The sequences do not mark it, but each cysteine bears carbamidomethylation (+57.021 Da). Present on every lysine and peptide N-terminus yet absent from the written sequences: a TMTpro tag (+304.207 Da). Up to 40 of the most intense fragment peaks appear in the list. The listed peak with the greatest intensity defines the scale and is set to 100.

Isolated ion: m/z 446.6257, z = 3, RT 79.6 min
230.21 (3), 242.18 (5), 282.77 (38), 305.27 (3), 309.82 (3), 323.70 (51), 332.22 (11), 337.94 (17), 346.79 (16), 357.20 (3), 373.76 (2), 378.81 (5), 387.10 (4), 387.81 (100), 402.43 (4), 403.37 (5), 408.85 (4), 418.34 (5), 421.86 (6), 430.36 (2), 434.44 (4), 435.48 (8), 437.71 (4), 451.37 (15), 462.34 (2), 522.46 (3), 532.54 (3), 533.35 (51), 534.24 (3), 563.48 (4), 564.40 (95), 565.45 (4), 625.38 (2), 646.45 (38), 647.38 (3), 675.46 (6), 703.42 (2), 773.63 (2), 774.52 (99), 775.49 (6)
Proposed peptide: DLLGALK 40%; or DILGALK 40%; or LLDGALK 15%
Annotated peaks, taking the likeliest candidate:
230.21 3 n/a
242.18 5 n/a
282.77 38 y2^2
305.27 3 n/a
309.82 3 n/a
323.70 51 b3^2
332.22 11 n/a
337.94 17 y4-H2O^2
346.79 16 y4^2
357.20 3 n/a
373.76 2 n/a
378.81 5 b5-H2O^2
387.10 4 n/a
387.81 100 b5^2
402.43 4 n/a
403.37 5 y5^2
408.85 4 n/a
418.34 5 n/a
421.86 6 n/a
430.36 2 n/a
434.44 4 n/a
435.48 8 b6-H2O^2
437.71 4 n/a
451.37 15 y1
462.34 2 n/a
522.46 3 n/a
532.54 3 n/a
533.35 51 b2
534.24 3 b2 isotope
563.48 4 n/a
564.40 95 y2
565.45 4 y2 isotope
625.38 2 n/a
646.45 38 b3
647.38 3 b3 isotope
675.46 6 n/a
703.42 2 b4
773.63 2 n/a
774.52 99 b5
775.49 6 b5 isotope

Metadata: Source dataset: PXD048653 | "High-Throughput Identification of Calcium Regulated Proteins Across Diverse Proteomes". Sample source (organism): Homo sapiens. Conditions of this sample: strain: HEK293T; material: cell lysate, soluble fraction after heating; treatment: thermal gradient 42-62 °C (PISA); fraction: 2. The enzyme used for digestion was trypsin. Recorded with CID fragmentation (instrument: Orbitrap Eclipse). Fragments were measured at unit resolution, so match them within 0.5 m/z.